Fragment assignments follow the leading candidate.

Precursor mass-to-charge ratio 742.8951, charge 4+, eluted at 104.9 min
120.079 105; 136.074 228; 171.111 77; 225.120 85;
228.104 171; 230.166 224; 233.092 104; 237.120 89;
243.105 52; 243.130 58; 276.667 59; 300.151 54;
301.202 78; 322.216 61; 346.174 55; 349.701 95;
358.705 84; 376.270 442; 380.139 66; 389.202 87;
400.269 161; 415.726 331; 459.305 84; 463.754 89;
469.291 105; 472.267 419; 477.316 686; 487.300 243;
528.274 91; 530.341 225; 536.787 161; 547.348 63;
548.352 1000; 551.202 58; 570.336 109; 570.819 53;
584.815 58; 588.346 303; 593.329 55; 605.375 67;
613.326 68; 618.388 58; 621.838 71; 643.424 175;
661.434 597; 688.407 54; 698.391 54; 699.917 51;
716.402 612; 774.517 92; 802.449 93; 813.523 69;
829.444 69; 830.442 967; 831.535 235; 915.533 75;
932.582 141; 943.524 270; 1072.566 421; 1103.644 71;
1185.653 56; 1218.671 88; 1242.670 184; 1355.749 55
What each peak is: y1 +K[TMT6plex] (376.270), y2 +T (477.316), y3 +A (548.352), y4 +L (661.434), y5 +L (774.517), y6 +G (831.535), y7 +T (932.582), y9 +GN (1103.644), y10 +D (1218.671), b1 +[TMT6plex]-A (301.202), b2 +V (400.269), b3 +S (487.300), b4 +T (588.346), b5 +Q (716.402), b6 +N (830.442), b7 +L (943.524), b8 +E (1072.566), b9 +L (1185.653), b10 +G (1242.670), b11 +L (1355.749), y3-H2O (530.341), y4-H2O (643.424), y4-H2O 2+ (322.216), y6-H2O (813.523), b3-H2O (469.291), b4-H2O (570.336), b5-H2O (698.391), a3 (459.305), a5 (688.407), a6 (802.449), a7 (915.533), internal-LG (171.111), internal-LE-H2O (225.120), internal-MT (233.092), internal-QN (243.105), internal-LE (243.130), internal-ELG (300.151), internal-LMT (346.174), internal-TYD (380.139), Imm-Y (136.074), intact tag (230.166)
Peptide matches:
* [TMT6plex]-AVSTQNLELGLMTYDGNTGLLATK[TMT6plex] [very strong]
Mods: a TMT 6/10/11-plex tag on the N-terminus and a TMT 6/10/11-plex tag on K24
Precursor error: -16.1 ppm
Backbone bonds with an ion: 20 of 23
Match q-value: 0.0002
Protein: Teneurin-2 (Tenm2, Q9WTS5)
Protein positions: 1659-1682
Species: Mus musculus
Observed mass: 2967.551 Da

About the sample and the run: The biological source of the sample is Mus musculus. Sample details: run type: fraction series; material: striatum; mixed conditions: vehicle + L-dopa and sitagliptin + L-dopa; fraction: fraction 11. Digestion enzyme: trypsin. The instrument in this experiment was Orbitrap Exploris 240; ions were fragmented by HCD.